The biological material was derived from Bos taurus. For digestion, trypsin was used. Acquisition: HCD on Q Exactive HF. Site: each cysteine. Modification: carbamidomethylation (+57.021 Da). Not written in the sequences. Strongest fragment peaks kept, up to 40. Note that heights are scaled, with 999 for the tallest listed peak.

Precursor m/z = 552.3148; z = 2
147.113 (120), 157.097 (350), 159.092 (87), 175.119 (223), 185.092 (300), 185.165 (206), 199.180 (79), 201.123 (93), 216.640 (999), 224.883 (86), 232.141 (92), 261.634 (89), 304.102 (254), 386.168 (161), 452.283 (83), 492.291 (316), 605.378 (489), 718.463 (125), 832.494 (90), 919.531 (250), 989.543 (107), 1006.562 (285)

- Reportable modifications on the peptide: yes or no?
  None to report.

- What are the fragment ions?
  * 157.097 = a2
* 175.119 = y1
* 185.092 = b2
* 232.141 = y2
* 386.168 = b4
* 492.291 = y4
* 605.378 = y5
* 718.463 = y6
* 832.494 = y7
* 919.531 = y8
* 989.543 = y9-NH3
* 1006.562 = y9

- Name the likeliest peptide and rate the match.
  PSSNILFLGR (99%)

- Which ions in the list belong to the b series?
  b2 and b4.

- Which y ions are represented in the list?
  y1, y2, y4, y5, y6, y7, y8 and y9.

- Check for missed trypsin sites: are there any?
  Missed cleavages: none.

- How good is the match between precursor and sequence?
  Calc. m/z 552.3140, error +1.4 ppm.